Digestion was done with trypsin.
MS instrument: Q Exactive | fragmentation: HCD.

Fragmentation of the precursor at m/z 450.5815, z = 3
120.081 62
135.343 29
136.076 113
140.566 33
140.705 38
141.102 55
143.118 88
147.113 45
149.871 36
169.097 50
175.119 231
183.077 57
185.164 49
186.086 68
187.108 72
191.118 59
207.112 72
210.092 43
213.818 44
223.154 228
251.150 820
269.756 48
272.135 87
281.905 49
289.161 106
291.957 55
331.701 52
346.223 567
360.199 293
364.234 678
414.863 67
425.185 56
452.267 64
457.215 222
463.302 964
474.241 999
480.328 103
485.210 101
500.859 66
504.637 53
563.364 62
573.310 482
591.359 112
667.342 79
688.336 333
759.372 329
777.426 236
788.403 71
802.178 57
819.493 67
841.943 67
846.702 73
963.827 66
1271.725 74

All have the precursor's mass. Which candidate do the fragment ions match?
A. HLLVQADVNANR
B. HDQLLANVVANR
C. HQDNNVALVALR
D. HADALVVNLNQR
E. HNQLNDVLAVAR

Candidate A.

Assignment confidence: near certain
Ion assignments: y4 (474.241); b4 (463.302); b2 (251.150); b3 (364.234); b3-H2O (346.223); y5 (573.310); y6 (688.336); y7 (759.372); y3 (360.199); b7 (777.426); y1 (175.119); a2 (223.154); y4-NH3 (457.215); b5 (591.359); y2 (289.161); y2-NH3 (272.135); int. NA (186.086); a5 (563.364); b6²⁺ (331.701)